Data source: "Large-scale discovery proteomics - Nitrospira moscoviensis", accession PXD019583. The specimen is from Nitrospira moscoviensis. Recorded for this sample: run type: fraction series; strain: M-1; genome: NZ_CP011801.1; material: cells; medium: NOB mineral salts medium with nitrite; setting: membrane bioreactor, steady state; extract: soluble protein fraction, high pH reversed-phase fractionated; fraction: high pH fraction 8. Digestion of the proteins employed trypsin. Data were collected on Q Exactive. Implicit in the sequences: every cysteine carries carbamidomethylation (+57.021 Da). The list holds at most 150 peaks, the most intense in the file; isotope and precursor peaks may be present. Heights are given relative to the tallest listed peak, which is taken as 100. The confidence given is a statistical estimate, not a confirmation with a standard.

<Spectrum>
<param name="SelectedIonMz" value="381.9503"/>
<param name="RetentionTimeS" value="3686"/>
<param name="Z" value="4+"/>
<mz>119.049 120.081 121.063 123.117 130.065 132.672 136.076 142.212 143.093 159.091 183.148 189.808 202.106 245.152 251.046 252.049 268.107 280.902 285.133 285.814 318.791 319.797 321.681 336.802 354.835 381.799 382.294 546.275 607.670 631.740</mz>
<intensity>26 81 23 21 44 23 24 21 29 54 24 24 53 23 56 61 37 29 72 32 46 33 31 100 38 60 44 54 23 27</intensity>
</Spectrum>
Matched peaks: y4 546.275, b2 285.133, imm. F 120.081, imm. W 159.091
Call: FHPLIANWFHSR (prob. 0.60); something else (prob. 0.40)